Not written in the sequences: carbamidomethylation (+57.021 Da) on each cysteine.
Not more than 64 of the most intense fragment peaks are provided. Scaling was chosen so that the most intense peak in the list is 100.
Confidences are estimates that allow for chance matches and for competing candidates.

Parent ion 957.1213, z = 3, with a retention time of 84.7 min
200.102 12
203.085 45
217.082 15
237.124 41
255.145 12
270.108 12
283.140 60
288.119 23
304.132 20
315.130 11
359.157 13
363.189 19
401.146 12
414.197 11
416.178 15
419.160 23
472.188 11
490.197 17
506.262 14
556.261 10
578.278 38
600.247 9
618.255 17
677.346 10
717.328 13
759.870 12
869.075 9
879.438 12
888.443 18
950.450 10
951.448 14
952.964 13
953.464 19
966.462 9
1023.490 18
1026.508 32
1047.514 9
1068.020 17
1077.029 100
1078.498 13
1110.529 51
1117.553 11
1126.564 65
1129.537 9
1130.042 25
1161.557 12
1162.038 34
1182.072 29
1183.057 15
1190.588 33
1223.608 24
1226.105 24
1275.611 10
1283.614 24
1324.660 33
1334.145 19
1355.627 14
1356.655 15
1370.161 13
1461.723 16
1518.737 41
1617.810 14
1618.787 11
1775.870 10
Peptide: MATDAQVTFESAVGHTISGSTTVSQSEK - 99%
Modified residues: none
Explained intensity: 78%
Bond coverage: 21 of 27
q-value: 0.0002
Source protein: CAHS8 (RvY_03957-1, A0A1D1UQN2)
Species: Ramazzottius varieornatus
Neutral mass: 2868.342 Da
Order not fixed by the main ion series: M1-A2, S11-A12, S24-Q25, S26-K28
Identified fragments:
1077.029: y21++
1126.564: y22++
1110.529: y11
203.085: b2
237.124: y4-H2O++
1518.737: y15
578.278: y5
1324.660: y13
1190.588: y23++
1026.508: y20++
1182.072: y23-NH3++
1223.608: y12
1283.614: y25++
1226.105: y24++
288.119: internal ATD
419.160: b4
304.132: b3
1334.145: y26++
953.464: y19++ isotope
363.189: y3
888.443: y18++
1023.490: y10
1068.020: y21-H2O++
490.197: b5
618.255: b6
1461.723: y14
217.082: internal TD
416.178: internal TDAQ
1617.810: y16
951.448: parent-NH3+++
359.157: internal ATDA
952.964: y19++
717.328: b7
270.108: internal ATD-H2O
759.870: y15++
879.438: y8
200.102: internal AQ
401.146: b4-H2O
1117.553: y22-H2O++
472.188: b5-H2O
414.197: internal DAQV
315.130: internal DAQ
677.346: y6
1775.870: y18
966.462: y9
600.247: b6-H2O

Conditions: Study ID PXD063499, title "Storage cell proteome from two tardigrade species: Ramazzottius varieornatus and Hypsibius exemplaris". Species in the dataset: Ramazzottius varieornatus and Hypsibius exemplaris. Conditions of this sample: material: storage cells; treatment: starved 48 h. The enzyme used for digestion was trypsin. Mass spectrometer: Orbitrap Exploris 480. Fragmentation method: HCD.